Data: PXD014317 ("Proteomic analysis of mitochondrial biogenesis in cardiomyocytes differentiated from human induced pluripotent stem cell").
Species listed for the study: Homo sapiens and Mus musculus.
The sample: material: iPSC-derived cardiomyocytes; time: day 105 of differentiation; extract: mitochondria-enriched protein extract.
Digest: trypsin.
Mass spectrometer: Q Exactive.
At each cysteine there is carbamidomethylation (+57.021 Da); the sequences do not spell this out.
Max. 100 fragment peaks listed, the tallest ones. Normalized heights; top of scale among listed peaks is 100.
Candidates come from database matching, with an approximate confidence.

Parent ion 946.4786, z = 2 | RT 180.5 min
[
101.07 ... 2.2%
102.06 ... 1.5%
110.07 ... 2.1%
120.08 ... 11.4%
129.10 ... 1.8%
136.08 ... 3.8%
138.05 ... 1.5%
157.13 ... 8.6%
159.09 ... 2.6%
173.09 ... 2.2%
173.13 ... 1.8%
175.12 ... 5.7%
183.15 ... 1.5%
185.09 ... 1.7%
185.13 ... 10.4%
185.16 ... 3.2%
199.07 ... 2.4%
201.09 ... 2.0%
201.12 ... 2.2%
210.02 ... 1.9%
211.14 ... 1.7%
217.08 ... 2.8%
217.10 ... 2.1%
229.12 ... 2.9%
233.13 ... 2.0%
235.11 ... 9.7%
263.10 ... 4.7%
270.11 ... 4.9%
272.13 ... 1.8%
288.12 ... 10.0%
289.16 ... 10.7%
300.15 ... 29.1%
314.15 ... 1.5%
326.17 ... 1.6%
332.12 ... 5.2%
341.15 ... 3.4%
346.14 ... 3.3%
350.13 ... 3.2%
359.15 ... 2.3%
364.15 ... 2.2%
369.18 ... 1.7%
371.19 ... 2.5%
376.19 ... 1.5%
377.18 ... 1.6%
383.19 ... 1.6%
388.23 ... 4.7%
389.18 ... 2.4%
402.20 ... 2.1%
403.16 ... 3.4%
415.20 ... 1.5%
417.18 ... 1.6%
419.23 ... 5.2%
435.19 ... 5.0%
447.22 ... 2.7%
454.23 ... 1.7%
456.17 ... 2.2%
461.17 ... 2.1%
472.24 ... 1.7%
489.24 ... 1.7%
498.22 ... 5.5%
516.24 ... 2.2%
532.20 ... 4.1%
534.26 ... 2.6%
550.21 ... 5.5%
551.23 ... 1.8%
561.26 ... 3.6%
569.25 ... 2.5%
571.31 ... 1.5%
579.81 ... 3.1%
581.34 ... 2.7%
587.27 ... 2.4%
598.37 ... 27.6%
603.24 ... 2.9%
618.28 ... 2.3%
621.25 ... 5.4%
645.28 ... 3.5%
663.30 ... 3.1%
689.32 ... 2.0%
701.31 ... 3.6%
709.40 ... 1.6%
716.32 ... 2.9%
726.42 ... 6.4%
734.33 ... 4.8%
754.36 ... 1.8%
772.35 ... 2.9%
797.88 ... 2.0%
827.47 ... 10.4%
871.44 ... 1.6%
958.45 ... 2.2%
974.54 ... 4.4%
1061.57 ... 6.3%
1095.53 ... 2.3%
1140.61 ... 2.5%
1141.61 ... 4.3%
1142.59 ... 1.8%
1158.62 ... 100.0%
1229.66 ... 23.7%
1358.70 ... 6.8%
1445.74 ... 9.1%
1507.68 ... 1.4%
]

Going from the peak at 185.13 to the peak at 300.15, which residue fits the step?
The gap amounts to 115.02; the matching residue is aspartate (D) at residue mass 115.03.

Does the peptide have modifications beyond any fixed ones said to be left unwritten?
None.

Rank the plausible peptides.
ALDFSEAPSFTQPLVNR
Chance of being right: 0.99
Other contenders: none close

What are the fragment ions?
101.07 -> immonium Q, 102.06 -> immonium E, 120.08 -> immonium F, 157.13 -> a2, 173.09 -> int(EA-CO), 175.12 -> y1, 183.15 -> int(PL-CO), 185.09 -> int(PS), 185.13 -> b2, 199.07 -> int(SE-H2O), 201.09 -> int(EA), 201.12 -> int(LD-CO), 211.14 -> int(PL), 217.08 -> int(SE), 217.10 -> int(FS-H2O), 229.12 -> int(LD), 235.11 -> int(FS), 263.10 -> int(DF), 270.11 -> int(SEA-H2O), 272.13 -> y2-NH3, 288.12 -> int(SEA), 289.16 -> y2, 300.15 -> b3, 332.12 -> int(DFS-H2O), 346.14 -> int(FSE-H2O), 350.13 -> int(DFS), 364.15 -> int(FSE), 376.19 -> int(LDF), 377.18 -> int(FTQ), 388.23 -> y3, 419.23 -> a4, 435.19 -> int(FSEA), 447.22 -> b4, 516.24 -> b5-H2O, 534.26 -> b5, 561.26 -> int(PSFTQ), 579.81 -> y10++, 581.34 -> y5-NH3, 598.37 -> y5, 645.28 -> b6-H2O, 663.30 -> b6, 709.40 -> y6-NH3, 716.32 -> b7-H2O, 726.42 -> y6, 734.33 -> b7, 827.47 -> y7, 974.54 -> y8, 1061.57 -> y9, 1140.61 -> y10-H2O, 1141.61 -> y10-NH3, 1158.62 -> y10, 1229.66 -> y11, 1358.70 -> y12, 1445.74 -> y13

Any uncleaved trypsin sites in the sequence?
None were missed.

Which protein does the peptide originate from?
Myosin-binding protein C, cardiac-type (MYBPC3, Q14896, Homo sapiens), residues 1174 to 1190.